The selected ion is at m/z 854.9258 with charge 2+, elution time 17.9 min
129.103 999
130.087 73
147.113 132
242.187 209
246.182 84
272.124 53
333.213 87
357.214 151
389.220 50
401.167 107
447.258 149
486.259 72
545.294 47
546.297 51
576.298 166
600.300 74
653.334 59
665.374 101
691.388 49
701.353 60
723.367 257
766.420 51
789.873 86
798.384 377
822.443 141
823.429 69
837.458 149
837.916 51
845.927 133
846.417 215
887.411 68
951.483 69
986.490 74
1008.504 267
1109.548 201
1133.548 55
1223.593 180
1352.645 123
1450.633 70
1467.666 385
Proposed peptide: IKDENTGEVFENSVK
P(correct): 99%
Mods: none | Formula: C73H117N19O28 | Monoisotopic mass: 1707.8315 Da | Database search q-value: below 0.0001 | Residues the ladder does not order: none
Fragment matches: 129.10 -> y_1-H2O | 130.09 -> y_1-NH3 | 147.11 -> y_1 | 242.19 -> b_2 | 246.18 -> y_2 | 333.21 -> y_3 | 357.21 -> b_3 | 447.26 -> y_4 | 486.26 -> b_4 | 576.30 -> y_5 | 600.30 -> b_5 | 701.35 -> b_6 | 723.37 -> y_6 | 789.87 -> y_14-NH3++ | 798.38 -> y_14++ | 822.44 -> y_7 | 845.93 -> p-H2O++ | 846.42 -> p-NH3++ | 887.41 -> b_8 | 951.48 -> y_8 | 986.49 -> b_9 | 1008.50 -> y_9 | 1109.55 -> y_10 | 1133.55 -> b_10 | 1223.59 -> y_11 | 1352.65 -> y_12 | 1450.63 -> y_13-NH3 | 1467.67 -> y_13

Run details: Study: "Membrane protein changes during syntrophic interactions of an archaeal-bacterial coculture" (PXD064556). The study's record names Nitratidesulfovibrio vulgaris str. Hildenborough and Methanococcus maripaludis S2. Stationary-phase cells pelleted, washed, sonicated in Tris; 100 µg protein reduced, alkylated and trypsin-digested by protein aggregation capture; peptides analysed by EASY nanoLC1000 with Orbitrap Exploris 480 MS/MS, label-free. Conditions of this sample: treatment: monoculture; material: whole cells; medium: CCMA medium, anaerobic, 37 °C; time: stationary phase. Proteins were digested with trypsin. Instrument: Orbitrap Exploris 480 (fragmentation by HCD).